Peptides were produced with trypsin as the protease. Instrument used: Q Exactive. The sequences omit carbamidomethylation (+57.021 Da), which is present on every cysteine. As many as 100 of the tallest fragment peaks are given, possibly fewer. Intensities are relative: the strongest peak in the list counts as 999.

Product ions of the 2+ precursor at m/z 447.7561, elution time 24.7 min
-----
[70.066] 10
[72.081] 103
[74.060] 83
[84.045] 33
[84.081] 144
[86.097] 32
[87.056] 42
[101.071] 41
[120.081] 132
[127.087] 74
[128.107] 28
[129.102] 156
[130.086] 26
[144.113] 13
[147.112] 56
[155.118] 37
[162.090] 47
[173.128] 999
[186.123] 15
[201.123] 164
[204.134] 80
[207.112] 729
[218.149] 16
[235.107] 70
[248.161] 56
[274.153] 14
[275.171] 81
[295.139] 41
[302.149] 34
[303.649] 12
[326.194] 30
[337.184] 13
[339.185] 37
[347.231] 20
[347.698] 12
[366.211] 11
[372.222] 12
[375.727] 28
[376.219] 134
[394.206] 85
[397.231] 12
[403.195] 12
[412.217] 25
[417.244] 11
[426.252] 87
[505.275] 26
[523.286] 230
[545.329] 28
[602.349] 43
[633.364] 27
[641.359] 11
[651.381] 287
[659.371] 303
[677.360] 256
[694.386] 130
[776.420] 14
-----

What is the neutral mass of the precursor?
893.498 Da, calculated as (m/z − 1.00728) × 2.

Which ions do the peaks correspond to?
* 173.128 = a2
* 677.360 = y6-NH3
* 523.286 = y5
* 201.123 = b2
* 129.102 = y1-H2O
* 84.081 = immonium K-NH3
* 376.219 = y4
* 120.081 = immonium F
* 694.386 = y6
* 72.081 = immonium V
* 74.060 = a1
* 275.171 = y3
* 204.134 = y2
* 147.112 = y1
* 339.185 = y6-NH3^2
* 505.275 = y5-H2O
* 130.086 = y1-NH3
* 186.123 = y2-H2O
* 337.184 = b6-H2O^2
* 397.231 = y7^2
* 347.698 = y6^2
* 372.222 = b3

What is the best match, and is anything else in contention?
TVK[+43.0058]FTAGK (0.90)

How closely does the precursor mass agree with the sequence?
Calculated m/z: 447.7558; error: +0.6 ppm.

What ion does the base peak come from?
m/z 173.128 is a2: the first 2 residues (TV), charge 1+, minus CO.